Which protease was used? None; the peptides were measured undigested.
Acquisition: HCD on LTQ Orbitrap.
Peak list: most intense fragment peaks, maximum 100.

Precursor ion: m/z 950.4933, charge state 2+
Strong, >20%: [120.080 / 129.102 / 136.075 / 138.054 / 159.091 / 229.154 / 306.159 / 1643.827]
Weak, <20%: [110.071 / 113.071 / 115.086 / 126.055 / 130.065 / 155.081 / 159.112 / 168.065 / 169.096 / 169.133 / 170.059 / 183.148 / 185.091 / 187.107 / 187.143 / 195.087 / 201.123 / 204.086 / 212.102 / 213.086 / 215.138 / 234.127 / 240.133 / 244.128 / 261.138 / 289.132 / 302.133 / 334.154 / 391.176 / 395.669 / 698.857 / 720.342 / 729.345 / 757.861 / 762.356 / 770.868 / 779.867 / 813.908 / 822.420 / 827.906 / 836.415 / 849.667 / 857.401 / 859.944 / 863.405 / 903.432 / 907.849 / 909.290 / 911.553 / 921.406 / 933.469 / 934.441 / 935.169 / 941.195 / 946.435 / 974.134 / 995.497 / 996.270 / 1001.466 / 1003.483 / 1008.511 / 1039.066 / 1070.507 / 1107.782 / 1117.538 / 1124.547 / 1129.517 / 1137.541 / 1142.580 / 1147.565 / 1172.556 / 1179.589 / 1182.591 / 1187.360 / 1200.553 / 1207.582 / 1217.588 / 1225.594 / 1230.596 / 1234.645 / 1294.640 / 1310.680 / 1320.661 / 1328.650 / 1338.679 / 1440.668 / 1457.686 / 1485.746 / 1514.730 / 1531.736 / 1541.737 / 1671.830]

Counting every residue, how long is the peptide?
16 amino acid residues.

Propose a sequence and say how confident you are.
WFGFYRSGQAKETIPL
Confidence in the match: 99%
Close rivals: none

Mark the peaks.
229.154	y2+
334.154	b2+
391.176	b3+
857.401	b6+
1001.466	b8+
1129.517	b9+
1200.553	b10+
1328.650	b11+
1457.686	b12+
729.345	b12++
779.867	b13++
1671.830	b14+
836.415	b14++
1440.668	b12-NH3+
720.342	b12-H2O++
770.868	b13-H2O++
827.906	b14-NH3++
306.159	a2+
1172.556	a10+
1643.827	a14+
120.080	imm(F)
136.075	imm(Y)
159.091	imm(W)